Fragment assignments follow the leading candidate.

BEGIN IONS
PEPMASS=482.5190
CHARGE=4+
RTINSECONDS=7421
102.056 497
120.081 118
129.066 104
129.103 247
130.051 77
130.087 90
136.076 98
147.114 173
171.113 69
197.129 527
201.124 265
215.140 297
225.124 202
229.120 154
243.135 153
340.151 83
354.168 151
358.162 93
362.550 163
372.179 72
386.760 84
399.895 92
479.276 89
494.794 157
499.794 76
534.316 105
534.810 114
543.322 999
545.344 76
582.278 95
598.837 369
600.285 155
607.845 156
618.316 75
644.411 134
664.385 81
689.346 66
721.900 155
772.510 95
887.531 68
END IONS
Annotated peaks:
y1	147.11
y4	545.34
y5	644.41
y6	772.51
y6^2	386.76
y7	887.53
y8^2	494.79
y9^2	543.32
y9^3	362.55
y10^2	607.85
y11^2	664.39
y12^2	721.90
b2	243.14
b3	372.18
b5	600.29
y1-H2O	129.10
y1-NH3	130.09
y9-H2O^2	534.32
y9-NH3^2	534.81
y10-H2O^2	598.84
b2-H2O	225.12
b3-H2O	354.17
b5-H2O	582.28
a1	102.06
a2	215.14
internal-ID-CO	201.12
internal-ID	229.12
internal-EID-H2O	340.15
internal-EID	358.16
Putative peptide: EIEIDIEPTDKVERIK, 99%
PTMs: none | Elemental formula: C84H143N21O30 | Theoretical neutral mass: 1926.0310 Da | Precursor mass error: +8.2 ppm | Explained intensity: 80% | Cleavages seen: 12 of 15 | Source protein: Ubiquitin-like protein NEDD8 (NEDD8, Q15843) | Neutral mass: 1926.047 Da | Order not shown by the fragments: E1-I2, E13-I15

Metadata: Sample origin: Homo sapiens. Recorded for this sample: material: colorectal tissue, microdissected cells (FFPE); clinical group: adenoma. Protease for the digest: trypsin. The peptide ions were fragmented by HCD.